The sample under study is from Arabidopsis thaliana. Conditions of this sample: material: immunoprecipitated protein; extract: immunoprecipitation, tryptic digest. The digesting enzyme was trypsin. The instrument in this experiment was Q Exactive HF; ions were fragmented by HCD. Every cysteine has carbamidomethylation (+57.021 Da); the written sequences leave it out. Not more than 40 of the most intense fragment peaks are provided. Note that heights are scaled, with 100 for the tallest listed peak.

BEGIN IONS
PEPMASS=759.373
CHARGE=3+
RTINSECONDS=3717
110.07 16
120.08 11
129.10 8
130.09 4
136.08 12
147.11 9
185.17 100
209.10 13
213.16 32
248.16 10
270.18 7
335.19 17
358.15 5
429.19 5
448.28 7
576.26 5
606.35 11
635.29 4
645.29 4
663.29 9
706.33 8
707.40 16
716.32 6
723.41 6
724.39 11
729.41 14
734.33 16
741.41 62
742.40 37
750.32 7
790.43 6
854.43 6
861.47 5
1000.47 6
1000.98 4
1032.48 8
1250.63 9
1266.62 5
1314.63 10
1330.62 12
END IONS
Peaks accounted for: {"a2": 185.17, "b2": 213.16, "y3": 335.19, "immonium H": 110.07, "y7": 707.40, "internal HA": 209.10, "y12": 1330.62, "immonium Y": 136.08, "y6": 606.35, "immonium F": 120.08, "y2": 248.16, "y1": 147.11, "y1-H2O": 129.10, "y19^2": 1032.48, "b3": 270.18, "y4": 448.28, "internal GYH": 358.15, "internal GYHA": 429.19, "y1-NH3": 130.09}
Match: VLGTFGYHAPEYAM(+31.99)TGTLSTK
Conf.: tentative
Precursor neutral mass: 2275.097 Da